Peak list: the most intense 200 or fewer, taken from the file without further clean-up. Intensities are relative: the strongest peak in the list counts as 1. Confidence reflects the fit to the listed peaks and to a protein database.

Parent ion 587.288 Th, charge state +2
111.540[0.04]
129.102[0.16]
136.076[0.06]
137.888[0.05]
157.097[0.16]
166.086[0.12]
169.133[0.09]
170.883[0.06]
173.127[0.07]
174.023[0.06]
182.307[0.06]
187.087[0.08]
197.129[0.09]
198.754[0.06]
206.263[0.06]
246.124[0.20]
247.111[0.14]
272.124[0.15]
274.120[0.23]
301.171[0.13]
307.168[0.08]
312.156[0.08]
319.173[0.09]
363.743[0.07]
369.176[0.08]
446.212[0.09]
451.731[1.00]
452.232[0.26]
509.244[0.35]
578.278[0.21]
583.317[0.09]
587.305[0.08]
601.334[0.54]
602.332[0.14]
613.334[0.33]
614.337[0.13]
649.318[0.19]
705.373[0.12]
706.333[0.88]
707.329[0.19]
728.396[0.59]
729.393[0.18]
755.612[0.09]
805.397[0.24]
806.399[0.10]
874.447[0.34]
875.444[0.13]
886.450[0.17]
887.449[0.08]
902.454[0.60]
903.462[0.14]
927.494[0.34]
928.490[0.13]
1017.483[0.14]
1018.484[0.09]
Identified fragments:
319.173  y3
578.278  y5
649.318  y6
706.333  y7
805.397  y8
902.454  y9
451.731  y9^2
1017.483  y10
509.244  y10^2
157.097  b2
272.124  b3
369.176  b4
129.102  a2
169.133  int(PV-CO)
197.129  int(PV)
312.156  int(VDP)
452.232  y9^2 13C
806.399  y8 13C
903.462  y9 13C
1018.484  y10 13C
Top candidate: GVDPVGAC(+57.02)VGSR (confidence 0.99)
Molecular formula: C47H80N16O17S
Calculated monoisotopic mass: 1172.5608 Da
Share of listed intensity explained: 49%
Backbone bonds with an ion: 7 of 11
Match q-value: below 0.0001
Source protein: Transcription termination/antitermination protein NusA (nusA, A0A0D8FWS4)
Location: 224-235
Termini: one end was not made by the enzyme

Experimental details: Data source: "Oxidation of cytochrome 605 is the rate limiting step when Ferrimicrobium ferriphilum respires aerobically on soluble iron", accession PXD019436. The sample was obtained from Ferrimicrobium acidiphilum DSM 19497. Conditions of this sample: strain: DSM 19497; material: cells. Proteins were subjected to digestion with trypsin. Acquired on Orbitrap Fusion with HCD.